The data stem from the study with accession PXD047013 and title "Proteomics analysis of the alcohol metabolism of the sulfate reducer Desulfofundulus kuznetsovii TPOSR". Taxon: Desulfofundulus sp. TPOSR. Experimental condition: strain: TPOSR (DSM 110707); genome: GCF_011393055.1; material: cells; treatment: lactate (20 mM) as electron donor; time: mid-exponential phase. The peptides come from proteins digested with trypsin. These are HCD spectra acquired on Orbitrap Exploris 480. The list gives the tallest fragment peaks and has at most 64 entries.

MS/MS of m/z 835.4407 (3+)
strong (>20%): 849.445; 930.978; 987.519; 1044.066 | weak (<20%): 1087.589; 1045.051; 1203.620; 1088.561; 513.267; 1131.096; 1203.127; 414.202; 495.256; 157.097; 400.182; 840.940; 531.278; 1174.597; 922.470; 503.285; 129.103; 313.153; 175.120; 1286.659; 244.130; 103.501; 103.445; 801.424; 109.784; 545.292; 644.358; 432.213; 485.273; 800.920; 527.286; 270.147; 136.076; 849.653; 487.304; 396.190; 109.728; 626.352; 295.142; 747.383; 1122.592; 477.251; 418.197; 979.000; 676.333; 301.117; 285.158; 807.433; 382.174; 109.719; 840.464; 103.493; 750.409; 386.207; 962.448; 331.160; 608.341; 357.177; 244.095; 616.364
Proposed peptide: VGSSSIIYPTGRPNLSQMEQLAR
Confidence: 99%
Precursor error: +6.0 ppm
Cleavages seen: 14 of 22
Neutral mass: 2503.300 Da
Residues the ladder does not order: G11-R12, P13-Q17, M18-E19, Q20-A22
Annotation: 849.445 [y15++], 930.978 [y16++], 987.519 [y17++], 1044.066 [y18++], 1087.589 [y19++], 1203.620 [y22++ 13C], 513.267 [b6-H2O], 1131.096 [y20++], 1203.127 [y22++], 157.097 [b2], 400.182 [b5-H2O], 840.940 [y15-NH3++], 531.278 [b6], 1174.597 [y21++], 922.470 [y16-NH3++], 503.285 [a6], 129.103 [a2], 313.153 [b4-H2O], 175.120 [y1], 1286.659 [y11], 244.130 [b3], 801.424 [y14++ 13C], 644.358 [b7], 800.920 [y14++], 136.076 [Imm-Y], 487.304 [y4], 626.352 [b7-H2O], 747.383 [y6], 1122.592 [y20-NH3++], 418.197 [b5], 979.000 [y17-NH3++], 807.433 [b8], 750.409 [y13++], 331.160 [b4]